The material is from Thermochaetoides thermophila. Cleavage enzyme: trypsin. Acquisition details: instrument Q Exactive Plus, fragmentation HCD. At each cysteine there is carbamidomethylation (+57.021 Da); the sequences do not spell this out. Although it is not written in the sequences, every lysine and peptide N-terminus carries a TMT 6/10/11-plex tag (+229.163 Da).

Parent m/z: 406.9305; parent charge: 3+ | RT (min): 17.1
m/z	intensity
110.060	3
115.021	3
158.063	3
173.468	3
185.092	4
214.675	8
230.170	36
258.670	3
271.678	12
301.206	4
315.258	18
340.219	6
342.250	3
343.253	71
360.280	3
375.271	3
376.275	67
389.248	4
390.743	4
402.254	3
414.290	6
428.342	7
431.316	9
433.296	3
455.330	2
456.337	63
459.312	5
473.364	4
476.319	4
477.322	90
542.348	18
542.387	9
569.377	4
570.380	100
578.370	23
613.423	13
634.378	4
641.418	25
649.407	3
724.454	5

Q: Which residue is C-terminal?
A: It is lysine (K).

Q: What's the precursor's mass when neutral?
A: Result 1217.770 Da; calc: (m/z − 1.00728) × 3.

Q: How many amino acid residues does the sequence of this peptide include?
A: It contains 7 residues.

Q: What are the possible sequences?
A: LINATTK, 99%

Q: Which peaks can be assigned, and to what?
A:
230.170	intact tag
315.258	a_1
343.253	b_1
376.275	y_1
428.342	a_2
456.337	b_2
459.312	y_2-H2O
477.322	y_2
542.387	a_3
570.380	b_3
578.370	y_3
613.423	a_4
641.418	b_4
649.407	y_4
724.454	b_5-H2O

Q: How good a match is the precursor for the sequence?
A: -4.3 ppm, based on a calculated m/z of 406.9322.